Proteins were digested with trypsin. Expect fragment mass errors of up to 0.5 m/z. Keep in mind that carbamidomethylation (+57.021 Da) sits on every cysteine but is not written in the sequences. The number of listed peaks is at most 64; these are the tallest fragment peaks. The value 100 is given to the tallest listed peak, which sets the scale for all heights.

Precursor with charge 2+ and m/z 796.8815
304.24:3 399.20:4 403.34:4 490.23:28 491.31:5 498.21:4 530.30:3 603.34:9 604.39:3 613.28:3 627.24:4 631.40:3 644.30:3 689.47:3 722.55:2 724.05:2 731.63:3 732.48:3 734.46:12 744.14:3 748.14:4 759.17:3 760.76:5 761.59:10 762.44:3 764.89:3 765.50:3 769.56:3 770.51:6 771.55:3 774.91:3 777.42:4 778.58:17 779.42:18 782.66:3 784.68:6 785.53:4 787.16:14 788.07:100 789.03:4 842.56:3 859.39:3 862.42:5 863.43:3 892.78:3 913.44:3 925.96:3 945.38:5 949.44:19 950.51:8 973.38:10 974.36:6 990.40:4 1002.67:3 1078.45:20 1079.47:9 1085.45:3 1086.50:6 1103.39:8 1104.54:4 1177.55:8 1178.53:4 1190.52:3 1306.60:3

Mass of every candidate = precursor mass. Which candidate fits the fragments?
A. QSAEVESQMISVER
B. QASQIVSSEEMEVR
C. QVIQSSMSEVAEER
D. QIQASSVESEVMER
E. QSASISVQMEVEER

A

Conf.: 99%
Fragment assignments:
* 304.24 = y2
* 403.34 = y3
* 490.23 = y4
* 603.34 = y5
* 734.46 = y6
* 862.42 = y7
* 949.44 = y8
* 1078.45 = y9
* 1177.55 = y10
* 1306.60 = y11
* 644.30 = b6
* 859.39 = b8
* 990.40 = b9
* 1103.39 = b10
* 1190.52 = b11
* 399.20 = b4-NH3
* 498.21 = b5-NH3
* 627.24 = b6-NH3
* 973.38 = b9-NH3
* 1085.45 = b10-H2O
* 1086.50 = b10-NH3
* 788.07 = precursor-H2O++
* 491.31 = y4 M+1
* 604.39 = y5 M+1
* 863.43 = y7 M+1
* 950.51 = y8 M+1
* 974.36 = b9-NH3 M+1
* 1079.47 = y9 M+1
* 1104.54 = b10 M+1
* 1178.53 = y10 M+1